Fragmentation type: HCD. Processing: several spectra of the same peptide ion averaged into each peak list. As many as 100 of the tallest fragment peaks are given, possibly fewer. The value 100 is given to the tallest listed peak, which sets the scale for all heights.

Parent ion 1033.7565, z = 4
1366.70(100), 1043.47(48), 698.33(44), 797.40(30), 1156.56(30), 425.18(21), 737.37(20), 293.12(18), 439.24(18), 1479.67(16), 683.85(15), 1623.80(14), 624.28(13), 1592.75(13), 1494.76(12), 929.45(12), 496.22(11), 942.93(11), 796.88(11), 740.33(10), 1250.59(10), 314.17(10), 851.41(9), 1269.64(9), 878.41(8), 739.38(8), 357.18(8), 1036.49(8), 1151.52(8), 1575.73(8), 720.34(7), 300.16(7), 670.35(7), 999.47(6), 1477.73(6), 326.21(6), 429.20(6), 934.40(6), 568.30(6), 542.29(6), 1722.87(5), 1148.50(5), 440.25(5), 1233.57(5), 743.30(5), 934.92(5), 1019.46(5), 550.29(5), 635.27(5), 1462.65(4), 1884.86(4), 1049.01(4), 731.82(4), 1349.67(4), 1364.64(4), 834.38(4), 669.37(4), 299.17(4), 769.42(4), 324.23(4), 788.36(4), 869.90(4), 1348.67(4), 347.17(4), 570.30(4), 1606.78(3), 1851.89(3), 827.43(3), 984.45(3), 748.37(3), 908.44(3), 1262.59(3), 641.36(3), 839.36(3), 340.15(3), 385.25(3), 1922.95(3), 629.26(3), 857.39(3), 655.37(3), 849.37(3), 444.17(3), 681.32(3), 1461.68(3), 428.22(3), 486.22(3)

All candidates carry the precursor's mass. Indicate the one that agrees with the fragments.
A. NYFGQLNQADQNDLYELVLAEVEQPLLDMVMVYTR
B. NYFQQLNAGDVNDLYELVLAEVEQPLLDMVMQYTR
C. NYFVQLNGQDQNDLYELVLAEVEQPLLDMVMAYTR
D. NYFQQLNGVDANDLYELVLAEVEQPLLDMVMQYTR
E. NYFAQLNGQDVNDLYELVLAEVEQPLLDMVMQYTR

Choice E, NYFAQLNGQDVNDLYELVLAEVEQPLLDMVMQYTR. In terms of matched b and y ions, the counts are 5 for A, 23 for B, 3 for C, 21 for D and 25 for E.

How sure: secure
Fragment annotation: int(YE) = 293.12 | int(AEV) = 300.16 | int(LAE) = 314.17 | int(PLL) = 324.23 | int(FAQ) = 347.17 | int(VEQ) = 357.18 | b3+ = 425.18 | int(AEVE) = 429.20 | int(DVND) = 444.17 | int(EVEQ) = 486.22 | b4+ = 496.22 | int(PLLDM) = 570.30 | b5+ = 624.28 | int(PLLDMV) = 669.37 | y11++ = 683.85 | y5+ = 698.33 | b6-NH3+ = 720.34 | b6+ = 737.37 | y6+ = 797.40 | b7-NH3+ = 834.38 | b7+ = 851.41 | b8+ = 908.44 | b9-NH3+ = 1019.46 | b9+ = 1036.49 | y8+ = 1043.47 | b10+ = 1151.52 | y9+ = 1156.56 | b11-NH3+ = 1233.57 | b11+ = 1250.59 | y10+ = 1269.64 | y11-NH3+ = 1349.67 | b12+ = 1364.64 | y11+ = 1366.70 | b13-NH3+ = 1462.65 | y12-NH3+ = 1477.73 | b13+ = 1479.67 | y12+ = 1494.76 | b14-NH3+ = 1575.73 | b14+ = 1592.75 | y13-NH3+ = 1606.78 | y13+ = 1623.80 | y14+ = 1722.87 | y15+ = 1851.89 | b16+ = 1884.86 | y16+ = 1922.95